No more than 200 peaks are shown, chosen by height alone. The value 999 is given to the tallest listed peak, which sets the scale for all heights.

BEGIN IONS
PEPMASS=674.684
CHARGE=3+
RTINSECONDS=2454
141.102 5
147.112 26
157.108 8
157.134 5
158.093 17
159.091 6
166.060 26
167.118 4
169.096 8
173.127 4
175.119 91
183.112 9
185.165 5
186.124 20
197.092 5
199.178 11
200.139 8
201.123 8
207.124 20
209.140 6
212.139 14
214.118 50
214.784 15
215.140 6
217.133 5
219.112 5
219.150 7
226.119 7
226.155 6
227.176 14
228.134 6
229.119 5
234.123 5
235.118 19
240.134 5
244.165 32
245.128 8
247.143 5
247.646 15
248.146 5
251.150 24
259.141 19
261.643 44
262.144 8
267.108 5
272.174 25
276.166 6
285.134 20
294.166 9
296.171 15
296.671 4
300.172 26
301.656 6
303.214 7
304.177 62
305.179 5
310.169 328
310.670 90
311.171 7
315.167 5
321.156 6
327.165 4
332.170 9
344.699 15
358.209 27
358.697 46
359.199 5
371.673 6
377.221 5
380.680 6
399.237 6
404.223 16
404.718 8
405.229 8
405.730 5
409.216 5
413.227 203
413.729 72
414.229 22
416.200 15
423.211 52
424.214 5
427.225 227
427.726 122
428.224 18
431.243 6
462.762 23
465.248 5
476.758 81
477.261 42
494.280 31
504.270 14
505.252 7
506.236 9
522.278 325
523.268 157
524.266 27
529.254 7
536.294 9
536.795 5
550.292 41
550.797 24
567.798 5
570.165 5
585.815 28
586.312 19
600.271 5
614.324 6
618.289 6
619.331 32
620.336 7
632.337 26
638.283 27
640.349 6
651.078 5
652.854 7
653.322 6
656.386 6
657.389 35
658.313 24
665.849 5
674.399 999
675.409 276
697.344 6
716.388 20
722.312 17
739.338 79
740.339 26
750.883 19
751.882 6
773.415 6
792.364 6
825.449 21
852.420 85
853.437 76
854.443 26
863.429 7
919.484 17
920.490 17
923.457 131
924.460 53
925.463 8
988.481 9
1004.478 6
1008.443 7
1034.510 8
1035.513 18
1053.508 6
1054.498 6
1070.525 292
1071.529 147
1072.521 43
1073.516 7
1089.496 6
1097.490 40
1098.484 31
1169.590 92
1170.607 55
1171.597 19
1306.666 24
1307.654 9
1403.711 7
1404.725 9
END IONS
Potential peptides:
* RHEVPPHVFAITDNAYR [very strong]
Theoretical neutral mass: 2021.0231 Da
Intensity explained: 54%
Bond coverage: 14 of 16
Precursor neutral mass: 2021.030 Da
Residues whose order the peaks leave open: R1-H2, A15-Y16
Interpreted peaks: 157.108 [y1-H2O+] | 158.093 [y1-NH3+] | 175.119 [y1+] | 201.123 [internal-EV-CO] | 207.124 [internal-PH-CO] | 215.140 [internal-IT] | 219.112 [internal-FA] | 219.150 [internal-VF-CO] | 229.119 [internal-EV] | 235.118 [internal-PH] | 247.143 [internal-VF] | 261.643 [b4++] | 262.144 [b4++ iso1] | 267.108 [internal-HE] | 294.166 [b2+] | 301.656 [b5-NH3++] | 310.169 [b5++] | 310.670 [b5++ iso1] | 311.171 [b5++ iso2] | 321.156 [y2-NH3+] | 332.170 [internal-PPH] | 358.697 [b6++] | 359.199 [b6++ iso1] | 409.216 [y3+] | 423.211 [b3+] | 424.214 [b3+ iso1] | 427.225 [b7++] | 427.726 [b7++ iso1] | 428.224 [b7++ iso2] | 431.243 [internal-VPPH] | 476.758 [b8++] | 477.261 [b8++ iso1] | 494.280 [a4+] | 504.270 [b4-H2O+] | 505.252 [b4-NH3+] | 506.236 [y4-NH3+] | 522.278 [b4+] | 523.268 [y4+] | 524.266 [y4+ iso1] | 550.292 [b9++] | 550.797 [b9++ iso1] | 585.815 [b10++] | 586.312 [b10++ iso1] | 619.331 [b5+] | 620.336 [b5+ iso1] | 638.283 [y5+] | 716.388 [b6+] | 722.312 [y6-NH3+] | 739.338 [y6+] | 740.339 [y6+ iso1] | 750.883 [y13++] | 825.449 [a7+] | 852.420 [y7+] | 853.437 [b7+] | 854.443 [b7+ iso1] | 923.457 [y8+] | 924.460 [y8+ iso1] | 925.463 [y8+ iso2] | 1053.508 [y9-NH3+] | 1070.525 [y9+] | 1071.529 [y9+ iso1] | 1169.590 [y10+] | 1306.666 [y11+] | 1403.711 [y12+] | 1404.725 [y12+ iso1]

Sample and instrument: Origin (species): Dreissena polymorpha. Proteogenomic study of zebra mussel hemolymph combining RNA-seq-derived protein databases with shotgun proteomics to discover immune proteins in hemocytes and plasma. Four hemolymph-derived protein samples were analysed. Enzyme used for proteolysis: trypsin. Spectrometer: Q Exactive.